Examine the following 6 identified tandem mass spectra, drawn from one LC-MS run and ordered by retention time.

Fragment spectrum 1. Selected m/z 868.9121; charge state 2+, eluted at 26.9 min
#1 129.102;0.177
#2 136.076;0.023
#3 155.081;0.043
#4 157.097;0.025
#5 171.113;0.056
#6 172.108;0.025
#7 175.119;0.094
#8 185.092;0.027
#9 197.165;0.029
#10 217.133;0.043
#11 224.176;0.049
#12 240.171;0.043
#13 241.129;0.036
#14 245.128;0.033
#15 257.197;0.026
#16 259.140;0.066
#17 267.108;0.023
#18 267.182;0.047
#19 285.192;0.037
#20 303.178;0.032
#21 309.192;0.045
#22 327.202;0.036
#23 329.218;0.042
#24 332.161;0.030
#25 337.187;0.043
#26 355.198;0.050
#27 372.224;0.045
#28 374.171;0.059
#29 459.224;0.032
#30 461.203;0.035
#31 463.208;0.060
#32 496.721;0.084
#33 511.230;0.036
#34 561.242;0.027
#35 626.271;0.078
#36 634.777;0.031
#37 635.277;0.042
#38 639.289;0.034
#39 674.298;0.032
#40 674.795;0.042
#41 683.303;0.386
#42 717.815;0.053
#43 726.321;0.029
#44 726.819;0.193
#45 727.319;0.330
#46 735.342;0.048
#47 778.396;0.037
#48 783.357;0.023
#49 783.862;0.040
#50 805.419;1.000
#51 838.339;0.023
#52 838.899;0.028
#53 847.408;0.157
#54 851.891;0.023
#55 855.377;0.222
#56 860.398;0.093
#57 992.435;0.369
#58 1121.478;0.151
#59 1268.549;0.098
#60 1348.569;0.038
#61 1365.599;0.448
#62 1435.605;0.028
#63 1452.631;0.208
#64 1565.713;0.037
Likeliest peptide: [Carbamyl]-KISPFEHQTYC[Carbamidomethyl]QR
Estimated confidence: very high
Elemental formula: C75H113N23O23S
Calculated mass: 1735.8100 Da
Matched intensity: 64%
Backbone bonds with an ion: 12 of 12
Fragment ions:
#1 129.102;0.177 "n/a"
#2 136.076;0.023 "imm. Y"
#3 155.081;0.043 "n/a"
#4 157.097;0.025 "SP-CO internal"
#5 171.113;0.056 "n/a"
#6 172.108;0.025 "b1"
#7 175.119;0.094 "y1"
#8 185.092;0.027 "SP internal"
#9 197.165;0.029 "n/a"
#10 217.133;0.043 "PF-CO internal"
#11 224.176;0.049 "n/a"
#12 240.171;0.043 "n/a"
#13 241.129;0.036 "n/a"
#14 245.128;0.033 "PF internal"
#15 257.197;0.026 "a2"
#16 259.140;0.066 "n/a"
#17 267.108;0.023 "EH internal"
#18 267.182;0.047 "b2-H2O"
#19 285.192;0.037 "b2"
#20 303.178;0.032 "y2"
#21 309.192;0.045 "n/a"
#22 327.202;0.036 "n/a"
#23 329.218;0.042 "n/a"
#24 332.161;0.030 "SPF internal"
#25 337.187;0.043 "n/a"
#26 355.198;0.050 "b3-NH3"
#27 372.224;0.045 "b3"
#28 374.171;0.059 "PFE internal"
#29 459.224;0.032 "n/a"
#30 461.203;0.035 "SPFE internal"
#31 463.208;0.060 "y3"
#32 496.721;0.084 "y7++"
#33 511.230;0.036 "PFEH internal"
#34 561.242;0.027 "y8++"
#35 626.271;0.078 "y4"
#36 634.777;0.031 "y9++"
#37 635.277;0.042 "y9++ M+1"
#38 639.289;0.034 "PFEHQ internal"
#39 674.298;0.032 "y10-H2O++"
#40 674.795;0.042 "y10-NH3++"
#41 683.303;0.386 "y10++"
#42 717.815;0.053 "n/a"
#43 726.321;0.029 "n/a"
#44 726.819;0.193 "y11++"
#45 727.319;0.330 "y5"
#46 735.342;0.048 "n/a"
#47 778.396;0.037 "n/a"
#48 783.357;0.023 "y12++"
#49 783.862;0.040 "y12++ M+1"
#50 805.419;1.000 "n/a"
#51 838.339;0.023 "n/a"
#52 838.899;0.028 "n/a"
#53 847.408;0.157 "n/a"
#54 851.891;0.023 "n/a"
#55 855.377;0.222 "y6"
#56 860.398;0.093 "precursor-NH3++"
#57 992.435;0.369 "y7"
#58 1121.478;0.151 "y8"
#59 1268.549;0.098 "y9"
#60 1348.569;0.038 "y10-NH3"
#61 1365.599;0.448 "y10"
#62 1435.605;0.028 "y11-NH3"
#63 1452.631;0.208 "y11"
#64 1565.713;0.037 "y12"

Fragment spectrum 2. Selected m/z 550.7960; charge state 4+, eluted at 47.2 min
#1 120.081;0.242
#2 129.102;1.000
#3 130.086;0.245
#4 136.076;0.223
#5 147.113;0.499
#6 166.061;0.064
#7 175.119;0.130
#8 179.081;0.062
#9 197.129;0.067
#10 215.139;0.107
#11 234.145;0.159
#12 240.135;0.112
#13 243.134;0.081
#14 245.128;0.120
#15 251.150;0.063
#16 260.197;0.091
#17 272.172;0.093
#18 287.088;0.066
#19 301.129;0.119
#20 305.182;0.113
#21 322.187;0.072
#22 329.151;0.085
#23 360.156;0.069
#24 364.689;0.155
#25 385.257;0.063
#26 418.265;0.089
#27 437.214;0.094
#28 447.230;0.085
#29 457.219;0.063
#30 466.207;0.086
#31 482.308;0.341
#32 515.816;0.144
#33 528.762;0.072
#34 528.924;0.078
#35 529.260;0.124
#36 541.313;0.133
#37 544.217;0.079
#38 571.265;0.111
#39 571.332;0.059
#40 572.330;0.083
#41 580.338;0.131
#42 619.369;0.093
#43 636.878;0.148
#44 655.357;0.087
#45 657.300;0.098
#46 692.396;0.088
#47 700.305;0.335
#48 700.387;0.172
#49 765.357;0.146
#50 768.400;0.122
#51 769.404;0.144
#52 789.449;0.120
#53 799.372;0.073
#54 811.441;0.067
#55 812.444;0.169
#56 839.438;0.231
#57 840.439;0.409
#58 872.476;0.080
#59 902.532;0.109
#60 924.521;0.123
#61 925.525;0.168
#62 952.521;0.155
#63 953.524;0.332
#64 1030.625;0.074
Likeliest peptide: [Carbamyl]-LYHNEVEIEKLNKELASK
Estimated confidence: very high
Elemental formula: C97H158N26O32
Calculated mass: 2199.1535 Da
Matched intensity: 45%
Backbone bonds with an ion: 13 of 17
Source protein: Structural maintenance of chromosomes protein 1A (SMC1A, Q14683)
Species: Homo sapiens
Fragment ions:
#1 120.081;0.242 "n/a"
#2 129.102;1.000 "a1"
#3 130.086;0.245 "y1-NH3"
#4 136.076;0.223 "imm. Y"
#5 147.113;0.499 "y1"
#6 166.061;0.064 "n/a"
#7 175.119;0.130 "n/a"
#8 179.081;0.062 "n/a"
#9 197.129;0.067 "n/a"
#10 215.139;0.107 "EI-CO internal"
#11 234.145;0.159 "y2"
#12 240.135;0.112 "n/a"
#13 243.134;0.081 "EI internal"
#14 245.128;0.120 "n/a"
#15 251.150;0.063 "n/a"
#16 260.197;0.091 "n/a"
#17 272.172;0.093 "n/a"
#18 287.088;0.066 "n/a"
#19 301.129;0.119 "YH internal"
#20 305.182;0.113 "y3"
#21 322.187;0.072 "n/a"
#22 329.151;0.085 "n/a"
#23 360.156;0.069 "n/a"
#24 364.689;0.155 "n/a"
#25 385.257;0.063 "n/a"
#26 418.265;0.089 "y4"
#27 437.214;0.094 "n/a"
#28 447.230;0.085 "n/a"
#29 457.219;0.063 "b3"
#30 466.207;0.086 "n/a"
#31 482.308;0.341 "n/a"
#32 515.816;0.144 "y9++"
#33 528.762;0.072 "n/a"
#34 528.924;0.078 "n/a"
#35 529.260;0.124 "n/a"
#36 541.313;0.133 "n/a"
#37 544.217;0.079 "YHNE internal"
#38 571.265;0.111 "b4"
#39 571.332;0.059 "y10-H2O++"
#40 572.330;0.083 "n/a"
#41 580.338;0.131 "y10++"
#42 619.369;0.093 "n/a"
#43 636.878;0.148 "y11++"
#44 655.357;0.087 "n/a"
#45 657.300;0.098 "n/a"
#46 692.396;0.088 "y12-H2O++"
#47 700.305;0.335 "b5"
#48 700.387;0.172 "n/a"
#49 765.357;0.146 "n/a"
#50 768.400;0.122 "n/a"
#51 769.404;0.144 "n/a"
#52 789.449;0.120 "y7"
#53 799.372;0.073 "b6"
#54 811.441;0.067 "n/a"
#55 812.444;0.169 "n/a"
#56 839.438;0.231 "n/a"
#57 840.439;0.409 "n/a"
#58 872.476;0.080 "y15++"
#59 902.532;0.109 "y8"
#60 924.521;0.123 "n/a"
#61 925.525;0.168 "n/a"
#62 952.521;0.155 "n/a"
#63 953.524;0.332 "n/a"
#64 1030.625;0.074 "y9"

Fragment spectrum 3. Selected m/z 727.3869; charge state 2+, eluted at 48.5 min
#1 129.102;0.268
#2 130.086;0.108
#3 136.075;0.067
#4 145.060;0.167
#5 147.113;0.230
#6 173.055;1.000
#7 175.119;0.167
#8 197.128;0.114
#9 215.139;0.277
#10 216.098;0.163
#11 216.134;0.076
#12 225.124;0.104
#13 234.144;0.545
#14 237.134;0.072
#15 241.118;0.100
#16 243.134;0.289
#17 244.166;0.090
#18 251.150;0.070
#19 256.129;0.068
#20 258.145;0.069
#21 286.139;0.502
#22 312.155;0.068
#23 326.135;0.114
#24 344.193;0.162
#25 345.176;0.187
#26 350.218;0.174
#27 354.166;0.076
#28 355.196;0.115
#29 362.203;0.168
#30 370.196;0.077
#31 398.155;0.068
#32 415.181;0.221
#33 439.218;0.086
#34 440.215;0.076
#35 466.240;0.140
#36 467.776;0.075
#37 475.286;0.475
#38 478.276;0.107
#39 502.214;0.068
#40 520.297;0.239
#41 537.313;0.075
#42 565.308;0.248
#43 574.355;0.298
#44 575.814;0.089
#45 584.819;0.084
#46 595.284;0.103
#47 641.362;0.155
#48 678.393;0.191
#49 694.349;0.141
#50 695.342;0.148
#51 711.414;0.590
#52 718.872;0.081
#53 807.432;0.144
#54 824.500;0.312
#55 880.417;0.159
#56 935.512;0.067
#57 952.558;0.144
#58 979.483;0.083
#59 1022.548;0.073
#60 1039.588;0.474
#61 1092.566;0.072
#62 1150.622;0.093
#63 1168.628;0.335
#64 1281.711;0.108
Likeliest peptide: [Carbamyl]-ELESQLHVLQSK
Estimated confidence: very high
Elemental formula: C62H104N18O22
Calculated mass: 1452.7573 Da
Matched intensity: 78%
Backbone bonds with an ion: 11 of 11
Source protein: TRAF3-interacting JNK-activating modulator (TRAF3IP3, Q9Y228)
Species: Homo sapiens
Fragment ions:
#1 129.102;0.268 "y1-H2O"
#2 130.086;0.108 "y1-NH3"
#3 136.075;0.067 "n/a"
#4 145.060;0.167 "a1"
#5 147.113;0.230 "y1"
#6 173.055;1.000 "b1"
#7 175.119;0.167 "n/a"
#8 197.128;0.114 "n/a"
#9 215.139;0.277 "LE-CO internal"
#10 216.098;0.163 "SQ internal"
#11 216.134;0.076 "y2-H2O"
#12 225.124;0.104 "LE-H2O internal"
#13 234.144;0.545 "y2"
#14 237.134;0.072 "HV internal"
#15 241.118;0.100 "n/a"
#16 243.134;0.289 "LE internal"
#17 244.166;0.090 "n/a"
#18 251.150;0.070 "LH internal"
#19 256.129;0.068 "n/a"
#20 258.145;0.069 "a2"
#21 286.139;0.502 "b2"
#22 312.155;0.068 "n/a"
#23 326.135;0.114 "n/a"
#24 344.193;0.162 "y3-H2O"
#25 345.176;0.187 "y3-NH3"
#26 350.218;0.174 "LHV internal"
#27 354.166;0.076 "n/a"
#28 355.196;0.115 "n/a"
#29 362.203;0.168 "y3"
#30 370.196;0.077 "n/a"
#31 398.155;0.068 "n/a"
#32 415.181;0.221 "b3"
#33 439.218;0.086 "n/a"
#34 440.215;0.076 "n/a"
#35 466.240;0.140 "SQLH internal"
#36 467.776;0.075 "y8-H2O++"
#37 475.286;0.475 "y4"
#38 478.276;0.107 "QLHV internal"
#39 502.214;0.068 "b4"
#40 520.297;0.239 "y9++"
#41 537.313;0.075 "n/a"
#42 565.308;0.248 "n/a"
#43 574.355;0.298 "y5"
#44 575.814;0.089 "y10-H2O++"
#45 584.819;0.084 "y10++"
#46 595.284;0.103 "n/a"
#47 641.362;0.155 "y11++"
#48 678.393;0.191 "n/a"
#49 694.349;0.141 "n/a"
#50 695.342;0.148 "n/a"
#51 711.414;0.590 "y6"
#52 718.872;0.081 "precursor-NH3++"
#53 807.432;0.144 "n/a"
#54 824.500;0.312 "y7"
#55 880.417;0.159 "b7"
#56 935.512;0.067 "n/a"
#57 952.558;0.144 "y8"
#58 979.483;0.083 "b8"
#59 1022.548;0.073 "n/a"
#60 1039.588;0.474 "y9"
#61 1092.566;0.072 "b9"
#62 1150.622;0.093 "y10-H2O"
#63 1168.628;0.335 "y10"
#64 1281.711;0.108 "y11"

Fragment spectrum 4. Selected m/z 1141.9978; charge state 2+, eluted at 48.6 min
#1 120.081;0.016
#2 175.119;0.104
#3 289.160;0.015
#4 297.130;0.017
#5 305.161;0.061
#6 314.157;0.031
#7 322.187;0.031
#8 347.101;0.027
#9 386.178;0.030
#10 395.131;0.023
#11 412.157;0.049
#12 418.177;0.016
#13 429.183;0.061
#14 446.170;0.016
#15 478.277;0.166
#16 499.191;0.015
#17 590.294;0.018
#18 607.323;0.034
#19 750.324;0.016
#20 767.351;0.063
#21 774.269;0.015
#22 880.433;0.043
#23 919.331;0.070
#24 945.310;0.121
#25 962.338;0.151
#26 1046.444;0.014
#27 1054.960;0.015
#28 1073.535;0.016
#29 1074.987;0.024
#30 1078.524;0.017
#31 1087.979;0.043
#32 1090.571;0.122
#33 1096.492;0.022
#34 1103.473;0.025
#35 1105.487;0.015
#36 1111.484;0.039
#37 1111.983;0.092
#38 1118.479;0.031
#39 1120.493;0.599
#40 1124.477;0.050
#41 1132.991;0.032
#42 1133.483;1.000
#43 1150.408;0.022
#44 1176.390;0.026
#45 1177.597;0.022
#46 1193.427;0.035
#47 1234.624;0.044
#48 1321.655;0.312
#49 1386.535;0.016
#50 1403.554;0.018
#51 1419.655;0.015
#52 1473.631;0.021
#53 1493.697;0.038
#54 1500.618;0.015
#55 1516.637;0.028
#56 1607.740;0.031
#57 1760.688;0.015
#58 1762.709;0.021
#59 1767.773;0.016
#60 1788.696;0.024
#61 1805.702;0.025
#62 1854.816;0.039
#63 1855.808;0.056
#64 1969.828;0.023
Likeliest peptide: [Carbamyl]-GGRDSC[Carbamidomethyl]NGDSGSPLLC[Carbamidomethyl]EGVFR
Estimated confidence: very high
Elemental formula: C90H143N31O35S2
Calculated mass: 2281.9804 Da
Matched intensity: 70%
Backbone bonds with an ion: 15 of 20
Source protein: Granzyme A (GZMA, P12544)
Species: Homo sapiens
Fragment ions:
#1 120.081;0.016 "imm. F"
#2 175.119;0.104 "y1"
#3 289.160;0.015 "n/a"
#4 297.130;0.017 "b3-NH3"
#5 305.161;0.061 "y2-NH3"
#6 314.157;0.031 "b3"
#7 322.187;0.031 "y2"
#8 347.101;0.027 "C[Carbamidomethyl]EG internal"
#9 386.178;0.030 "n/a"
#10 395.131;0.023 "n/a"
#11 412.157;0.049 "b4-NH3"
#12 418.177;0.016 "n/a"
#13 429.183;0.061 "b4"
#14 446.170;0.016 "C[Carbamidomethyl]EGV internal"
#15 478.277;0.166 "y4"
#16 499.191;0.015 "b5-NH3"
#17 590.294;0.018 "y5-NH3"
#18 607.323;0.034 "y5"
#19 750.324;0.016 "y6-NH3"
#20 767.351;0.063 "y6"
#21 774.269;0.015 "n/a"
#22 880.433;0.043 "y7"
#23 919.331;0.070 "n/a"
#24 945.310;0.121 "b9-NH3"
#25 962.338;0.151 "b9"
#26 1046.444;0.014 "n/a"
#27 1054.960;0.015 "n/a"
#28 1073.535;0.016 "y9-NH3"
#29 1074.987;0.024 "n/a"
#30 1078.524;0.017 "n/a"
#31 1087.979;0.043 "n/a"
#32 1090.571;0.122 "y9"
#33 1096.492;0.022 "n/a"
#34 1103.473;0.025 "n/a"
#35 1105.487;0.015 "n/a"
#36 1111.484;0.039 "n/a"
#37 1111.983;0.092 "n/a"
#38 1118.479;0.031 "n/a"
#39 1120.493;0.599 "n/a"
#40 1124.477;0.050 "n/a"
#41 1132.991;0.032 "precursor-H2O++"
#42 1133.483;1.000 "precursor-NH3++"
#43 1150.408;0.022 "n/a"
#44 1176.390;0.026 "b12-NH3"
#45 1177.597;0.022 "y10"
#46 1193.427;0.035 "b12"
#47 1234.624;0.044 "y11"
#48 1321.655;0.312 "y12"
#49 1386.535;0.016 "b14-NH3"
#50 1403.554;0.018 "b14"
#51 1419.655;0.015 "y13-NH3"
#52 1473.631;0.021 "n/a"
#53 1493.697;0.038 "y14"
#54 1500.618;0.015 "n/a"
#55 1516.637;0.028 "b15"
#56 1607.740;0.031 "y15"
#57 1760.688;0.015 "n/a"
#58 1762.709;0.021 "n/a"
#59 1767.773;0.016 "y16"
#60 1788.696;0.024 "b17-NH3"
#61 1805.702;0.025 "b17"
#62 1854.816;0.039 "y17"
#63 1855.808;0.056 "y17 M+1"
#64 1969.828;0.023 "y18"

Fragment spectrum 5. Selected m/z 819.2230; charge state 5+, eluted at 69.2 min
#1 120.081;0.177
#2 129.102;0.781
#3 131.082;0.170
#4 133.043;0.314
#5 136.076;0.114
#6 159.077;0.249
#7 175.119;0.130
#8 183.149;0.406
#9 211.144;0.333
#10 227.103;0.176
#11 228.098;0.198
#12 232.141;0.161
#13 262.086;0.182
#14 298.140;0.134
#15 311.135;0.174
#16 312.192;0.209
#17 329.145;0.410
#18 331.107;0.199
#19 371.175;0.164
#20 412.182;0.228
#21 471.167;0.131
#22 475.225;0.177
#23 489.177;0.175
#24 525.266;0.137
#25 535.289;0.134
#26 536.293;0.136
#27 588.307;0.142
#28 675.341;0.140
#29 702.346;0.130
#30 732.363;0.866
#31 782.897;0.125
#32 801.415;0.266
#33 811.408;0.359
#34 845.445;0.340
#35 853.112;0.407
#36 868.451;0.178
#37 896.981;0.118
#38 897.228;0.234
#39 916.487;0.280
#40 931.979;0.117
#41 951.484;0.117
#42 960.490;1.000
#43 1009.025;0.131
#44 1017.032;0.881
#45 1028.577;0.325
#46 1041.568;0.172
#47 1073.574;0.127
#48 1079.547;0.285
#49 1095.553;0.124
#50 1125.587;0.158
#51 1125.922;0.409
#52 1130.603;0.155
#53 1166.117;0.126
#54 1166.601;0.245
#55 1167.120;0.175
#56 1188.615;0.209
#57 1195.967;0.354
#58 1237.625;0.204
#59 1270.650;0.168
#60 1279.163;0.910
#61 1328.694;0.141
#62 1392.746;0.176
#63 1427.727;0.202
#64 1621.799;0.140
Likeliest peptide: ASSTC[Carbamidomethyl]PLTFENVKVPEANILGQIGHGYKYAIGSLNEGR selected as M+1
Estimated confidence: high
Elemental formula: C180H284N50O57S
Calculated mass: 4090.0582 Da
Matched intensity: 74%
Backbone bonds with an ion: 23 of 37
Source protein: Short/branched chain specific acyl-CoA dehydrogenase, mitochondrial (ACADSB, P45954)
Species: Homo sapiens
Fragment ions:
#1 120.081;0.177 "imm. F"
#2 129.102;0.781 "n/a"
#3 131.082;0.170 "a2"
#4 133.043;0.314 "imm. C(cam)"
#5 136.076;0.114 "imm. Y"
#6 159.077;0.249 "b2"
#7 175.119;0.130 "y1"
#8 183.149;0.406 "PL-CO internal"
#9 211.144;0.333 "PL internal"
#10 227.103;0.176 "PE internal"
#11 228.098;0.198 "b3-H2O"
#12 232.141;0.161 "y2"
#13 262.086;0.182 "TC[Carbamidomethyl] internal"
#14 298.140;0.134 "PEA internal"
#15 311.135;0.174 "n/a"
#16 312.192;0.209 "PLT internal"
#17 329.145;0.410 "b4-H2O"
#18 331.107;0.199 "n/a"
#19 371.175;0.164 "C[Carbamidomethyl]PL internal"
#20 412.182;0.228 "PEAN internal"
#21 471.167;0.131 "n/a"
#22 475.225;0.177 "y4"
#23 489.177;0.175 "b5-H2O"
#24 525.266;0.137 "PEANI internal"
#25 535.289;0.134 "n/a"
#26 536.293;0.136 "n/a"
#27 588.307;0.142 "y5"
#28 675.341;0.140 "y6"
#29 702.346;0.130 "PLTFEN internal"
#30 732.363;0.866 "y7"
#31 782.897;0.125 "y14++"
#32 801.415;0.266 "n/a"
#33 811.408;0.359 "y15++"
#34 845.445;0.340 "y8"
#35 853.112;0.407 "y24+++"
#36 868.451;0.178 "n/a"
#37 896.981;0.118 "n/a"
#38 897.228;0.234 "n/a"
#39 916.487;0.280 "y9"
#40 931.979;0.117 "y17++"
#41 951.484;0.117 "y18-H2O++"
#42 960.490;1.000 "y18++"
#43 1009.025;0.131 "n/a"
#44 1017.032;0.881 "y19++"
#45 1028.577;0.325 "n/a"
#46 1041.568;0.172 "n/a"
#47 1073.574;0.127 "y20++"
#48 1079.547;0.285 "y10"
#49 1095.553;0.124 "n/a"
#50 1125.587;0.158 "y31+++"
#51 1125.922;0.409 "y31+++ M+1"
#52 1130.603;0.155 "y21++"
#53 1166.117;0.126 "y22++"
#54 1166.601;0.245 "n/a"
#55 1167.120;0.175 "n/a"
#56 1188.615;0.209 "n/a"
#57 1195.967;0.354 "n/a"
#58 1237.625;0.204 "n/a"
#59 1270.650;0.168 "y24-NH3++"
#60 1279.163;0.910 "y24++"
#61 1328.694;0.141 "y25++"
#62 1392.746;0.176 "y26++"
#63 1427.727;0.202 "y13"
#64 1621.799;0.140 "y15"

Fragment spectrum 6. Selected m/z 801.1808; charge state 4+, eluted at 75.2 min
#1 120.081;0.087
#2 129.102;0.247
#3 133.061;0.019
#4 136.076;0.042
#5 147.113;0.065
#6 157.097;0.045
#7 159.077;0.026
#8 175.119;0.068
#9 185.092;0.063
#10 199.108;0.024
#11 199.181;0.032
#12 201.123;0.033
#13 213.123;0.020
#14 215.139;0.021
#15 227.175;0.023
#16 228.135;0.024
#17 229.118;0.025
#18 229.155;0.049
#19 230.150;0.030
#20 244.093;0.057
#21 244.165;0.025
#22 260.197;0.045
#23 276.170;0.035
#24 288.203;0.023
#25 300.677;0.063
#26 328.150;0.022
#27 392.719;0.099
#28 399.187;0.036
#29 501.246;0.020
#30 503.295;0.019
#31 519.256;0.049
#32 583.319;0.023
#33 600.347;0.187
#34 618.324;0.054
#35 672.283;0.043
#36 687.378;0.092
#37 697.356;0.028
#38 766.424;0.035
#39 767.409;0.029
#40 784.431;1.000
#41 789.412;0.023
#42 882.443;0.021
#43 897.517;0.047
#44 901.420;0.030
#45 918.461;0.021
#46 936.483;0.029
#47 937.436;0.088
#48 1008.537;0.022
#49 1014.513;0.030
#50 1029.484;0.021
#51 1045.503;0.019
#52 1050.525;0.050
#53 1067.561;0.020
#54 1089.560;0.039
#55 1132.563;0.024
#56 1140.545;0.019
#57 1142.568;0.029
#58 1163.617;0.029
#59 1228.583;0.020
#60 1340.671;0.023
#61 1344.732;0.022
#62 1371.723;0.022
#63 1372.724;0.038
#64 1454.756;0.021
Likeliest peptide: [Carbamyl]-AFKEVFGDLLLTKPTEASADQLPSPSQLR
Estimated confidence: high
Elemental formula: C143H229N37O46
Calculated mass: 3200.6717 Da
Matched intensity: 70%
Backbone bonds with an ion: 12 of 28
Source protein: 1-phosphatidylinositol 4,5-bisphosphate phosphodiesterase gamma-2 (PLCG2, P16885)
Species: Homo sapiens
Fragment ions:
#1 120.081;0.087 "imm. F"
#2 129.102;0.247 "n/a"
#3 133.061;0.019 "n/a"
#4 136.076;0.042 "n/a"
#5 147.113;0.065 "n/a"
#6 157.097;0.045 "PS-CO internal"
#7 159.077;0.026 "AS internal"
#8 175.119;0.068 "y1"
#9 185.092;0.063 "PS internal"
#10 199.108;0.024 "PT internal"
#11 199.181;0.032 "LL-CO internal"
#12 201.123;0.033 "EV-CO internal"
#13 213.123;0.020 "n/a"
#14 215.139;0.021 "LT internal"
#15 227.175;0.023 "LL internal"
#16 228.135;0.024 "n/a"
#17 229.118;0.025 "EV internal"
#18 229.155;0.049 "n/a"
#19 230.150;0.030 "TK internal"
#20 244.093;0.057 "DQ internal"
#21 244.165;0.025 "n/a"
#22 260.197;0.045 "n/a"
#23 276.170;0.035 "FK internal"
#24 288.203;0.023 "y2"
#25 300.677;0.063 "y5++"
#26 328.150;0.022 "PTE internal"
#27 392.719;0.099 "y7++"
#28 399.187;0.036 "PTEA internal"
#29 501.246;0.020 "b4-H2O"
#30 503.295;0.019 "y4"
#31 519.256;0.049 "b4"
#32 583.319;0.023 "y5-NH3"
#33 600.347;0.187 "y5"
#34 618.324;0.054 "b5"
#35 672.283;0.043 "n/a"
#36 687.378;0.092 "y6"
#37 697.356;0.028 "n/a"
#38 766.424;0.035 "y7-H2O"
#39 767.409;0.029 "y7-NH3"
#40 784.431;1.000 "y7"
#41 789.412;0.023 "n/a"
#42 882.443;0.021 "n/a"
#43 897.517;0.047 "y8"
#44 901.420;0.030 "n/a"
#45 918.461;0.021 "n/a"
#46 936.483;0.029 "n/a"
#47 937.436;0.088 "b8"
#48 1008.537;0.022 "n/a"
#49 1014.513;0.030 "n/a"
#50 1029.484;0.021 "n/a"
#51 1045.503;0.019 "n/a"
#52 1050.525;0.050 "b9"
#53 1067.561;0.020 "n/a"
#54 1089.560;0.039 "n/a"
#55 1132.563;0.024 "n/a"
#56 1140.545;0.019 "n/a"
#57 1142.568;0.029 "n/a"
#58 1163.617;0.029 "b10"
#59 1228.583;0.020 "n/a"
#60 1340.671;0.023 "n/a"
#61 1344.732;0.022 "n/a"
#62 1371.723;0.022 "n/a"
#63 1372.724;0.038 "n/a"
#64 1454.756;0.021 "n/a"

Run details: The analysed material came from Homo sapiens. Sample details: clinical group: histologically normal; time: adult; material: natural killer cells; extract: basic reversed-phase peptide fractionation; method: basic reversed-phase fractionation, LTQ Orbitrap Elite; fraction: 12. Protease: trypsin. How were the ions fragmented? By HCD.